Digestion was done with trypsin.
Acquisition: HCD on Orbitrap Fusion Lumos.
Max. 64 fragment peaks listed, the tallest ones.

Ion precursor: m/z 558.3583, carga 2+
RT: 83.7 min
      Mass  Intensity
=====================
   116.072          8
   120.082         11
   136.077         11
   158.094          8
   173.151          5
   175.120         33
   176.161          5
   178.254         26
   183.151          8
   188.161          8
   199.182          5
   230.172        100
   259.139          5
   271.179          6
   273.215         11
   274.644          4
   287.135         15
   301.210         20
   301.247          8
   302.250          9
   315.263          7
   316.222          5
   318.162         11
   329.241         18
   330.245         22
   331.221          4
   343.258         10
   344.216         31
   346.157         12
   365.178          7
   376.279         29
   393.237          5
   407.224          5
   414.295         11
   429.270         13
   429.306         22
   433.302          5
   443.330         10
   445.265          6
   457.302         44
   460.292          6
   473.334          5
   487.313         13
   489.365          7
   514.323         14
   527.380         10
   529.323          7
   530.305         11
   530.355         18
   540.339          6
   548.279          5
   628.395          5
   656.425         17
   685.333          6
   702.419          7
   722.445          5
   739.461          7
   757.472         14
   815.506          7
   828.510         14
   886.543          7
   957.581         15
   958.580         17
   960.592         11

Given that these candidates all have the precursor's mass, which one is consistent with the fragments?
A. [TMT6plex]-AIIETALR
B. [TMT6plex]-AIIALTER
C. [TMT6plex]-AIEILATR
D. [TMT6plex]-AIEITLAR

Answer: A
Series b and y, matched ions: 10 for A, 6 for B, 7 for C and 8 for D.

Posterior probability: 99%
Peak identities: 158.094: y1-NH3; 175.120: y1; 230.172: whole tag; 271.179: y2-NH3; 273.215: a1; 301.210: b1; 414.295: b2; 460.292: y4; 527.380: b3; 656.425: b4; 702.419: y6; 739.461: b5-H2O; 757.472: b5; 815.506: y7; 828.510: b6